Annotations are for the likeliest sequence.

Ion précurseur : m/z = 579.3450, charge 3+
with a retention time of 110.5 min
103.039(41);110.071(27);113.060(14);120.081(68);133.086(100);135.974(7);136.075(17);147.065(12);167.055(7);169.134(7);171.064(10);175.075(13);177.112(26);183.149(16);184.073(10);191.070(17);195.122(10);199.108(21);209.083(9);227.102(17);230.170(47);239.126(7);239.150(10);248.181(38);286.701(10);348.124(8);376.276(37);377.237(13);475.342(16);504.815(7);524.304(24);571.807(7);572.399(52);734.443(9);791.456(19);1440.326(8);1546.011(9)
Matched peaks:
- 376.276: y1+
- 475.342: y2+
- 572.399: y3+
- 286.701: y3++
- 377.237: b1+
- 524.304: b2+
- 734.443: b4+
- 791.456: b5+
- 120.081: imm. F
- 230.170: intact tag
Call: (tmt)-FFPLGFPEPVK(tmt) [firm, 99%]
Molecular formula: C82[13C]8H132N14[15N]2O18
Monoisotopic mass: 1735.0115 Da
Precursor mass error: +1.0 ppm
Intensity explained: 38%
Specificity: one end was not made by the enzyme
Residues the ladder does not order: P3-L4, F6-E8

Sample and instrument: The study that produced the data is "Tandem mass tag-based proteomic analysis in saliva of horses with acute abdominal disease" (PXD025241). Species of origin: Equus caballus. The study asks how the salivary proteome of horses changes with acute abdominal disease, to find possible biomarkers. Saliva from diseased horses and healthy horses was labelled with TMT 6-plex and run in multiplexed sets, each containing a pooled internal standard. Sample conditions: material: saliva; mixed conditions: acute abdominal disease and healthy horses with pooled internal standard. Proteins were proteolysed with trypsin. For these measurements the instrument was Q Exactive Plus.